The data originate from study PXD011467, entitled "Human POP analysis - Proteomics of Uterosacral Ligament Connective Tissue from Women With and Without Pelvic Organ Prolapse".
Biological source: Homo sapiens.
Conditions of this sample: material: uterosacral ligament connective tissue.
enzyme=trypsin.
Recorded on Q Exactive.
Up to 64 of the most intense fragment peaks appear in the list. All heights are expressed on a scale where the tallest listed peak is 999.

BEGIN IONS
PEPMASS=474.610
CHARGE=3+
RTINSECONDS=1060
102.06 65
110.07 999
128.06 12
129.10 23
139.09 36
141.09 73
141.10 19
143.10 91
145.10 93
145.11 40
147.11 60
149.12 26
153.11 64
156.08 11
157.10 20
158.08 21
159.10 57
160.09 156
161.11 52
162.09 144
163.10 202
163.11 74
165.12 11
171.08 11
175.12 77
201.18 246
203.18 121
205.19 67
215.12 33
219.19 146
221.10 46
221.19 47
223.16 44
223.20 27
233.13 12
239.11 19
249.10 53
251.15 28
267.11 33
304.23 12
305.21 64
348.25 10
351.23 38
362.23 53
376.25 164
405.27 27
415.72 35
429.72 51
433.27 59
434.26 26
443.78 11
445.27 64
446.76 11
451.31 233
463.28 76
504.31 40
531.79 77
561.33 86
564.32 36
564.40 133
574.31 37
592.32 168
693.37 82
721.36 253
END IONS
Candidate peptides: {"(+304.21)-ASEEHLK(+304.21)": "secure, 99%"}
PTMs: an iTRAQ 8-plex tag on the N-terminus and an iTRAQ 8-plex tag on K7
Formula: C48[13C]14H104N16[15N]2O19
Monoisotopic mass: 1420.8136 Da
Backbone bonds with an ion: 6 of 6
Residues whose order the peaks leave open: none
Identified fragments: y1 +K(+304.21) (451.31); y2 +L (564.40); y3 2+ +H (351.23); b1 +(+304.21)-A (376.25); b2 +S (463.28); b3 +E (592.32); b4 +E (721.36); b5 2+ +H (429.72); b2-H2O (445.27); b3-H2O (574.31); a1 (348.25); a3 (564.32); a4 (693.37); internal HL-CO (223.16); internal EH-CO (239.11); internal EH-H2O (249.10); internal HL (251.15); internal EH (267.11); immonium E (102.06); immonium H (110.07); intact tag (305.21)